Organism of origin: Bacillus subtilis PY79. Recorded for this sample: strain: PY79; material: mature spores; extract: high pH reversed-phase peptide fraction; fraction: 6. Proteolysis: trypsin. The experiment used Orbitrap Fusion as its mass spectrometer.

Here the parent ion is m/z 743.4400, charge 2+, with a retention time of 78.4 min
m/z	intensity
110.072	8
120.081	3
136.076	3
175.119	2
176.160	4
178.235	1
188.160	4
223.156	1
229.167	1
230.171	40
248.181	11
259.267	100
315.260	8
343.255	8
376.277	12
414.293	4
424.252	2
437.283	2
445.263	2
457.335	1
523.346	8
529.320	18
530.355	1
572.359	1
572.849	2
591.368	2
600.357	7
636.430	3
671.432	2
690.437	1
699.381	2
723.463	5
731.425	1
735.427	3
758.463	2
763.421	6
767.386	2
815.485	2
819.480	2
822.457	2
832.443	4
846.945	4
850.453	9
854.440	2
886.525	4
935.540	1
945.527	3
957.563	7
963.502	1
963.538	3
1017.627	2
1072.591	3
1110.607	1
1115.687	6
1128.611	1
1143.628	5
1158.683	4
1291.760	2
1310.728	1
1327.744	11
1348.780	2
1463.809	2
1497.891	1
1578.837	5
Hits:
* [TMT6plex]-IADAYSIFK[TMT6plex] | high, 99%
Modified residues: a TMT 6/10/11-plex tag on the N-terminus and a TMT 6/10/11-plex tag on K9
Calculated monoisotopic mass: 1484.8645 Da
Precursor error: +0.7 ppm
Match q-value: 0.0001
Protein match: Spore germination lipase LipC (lipC, P42969)
Taxon: Bacillus subtilis
Observed mass: 1484.865 Da
Peaks accounted for:
110.072	8	none
120.081	3	imm. F
136.076	3	imm. Y
175.119	2	none
176.160	4	none
178.235	1	none
188.160	4	none
223.156	1	none
229.167	1	none
230.171	40	cleaved tag
248.181	11	none
259.267	100	none
315.260	8	a1
343.255	8	b1
376.277	12	y1
414.293	4	b2
424.252	2	none
437.283	2	none
445.263	2	none
457.335	1	none
523.346	8	y2
529.320	18	b3
530.355	1	none
572.359	1	a4
572.849	2	none
591.368	2	none
600.357	7	b4
636.430	3	y3
671.432	2	none
690.437	1	none
699.381	2	none
723.463	5	y4
731.425	1	none
735.427	3	a5
758.463	2	none
763.421	6	b5
767.386	2	none
815.485	2	none
819.480	2	none
822.457	2	a6
832.443	4	b6-H2O
846.945	4	none
850.453	9	b6
854.440	2	none
886.525	4	y5
935.540	1	a7
945.527	3	b7-H2O
957.563	7	y6
963.502	1	none
963.538	3	b7
1017.627	2	none
1072.591	3	y7
1110.607	1	b8
1115.687	6	none
1128.611	1	none
1143.628	5	y8
1158.683	4	none
1291.760	2	none
1310.728	1	none
1327.744	11	none
1348.780	2	none
1463.809	2	none
1497.891	1	none
1578.837	5	none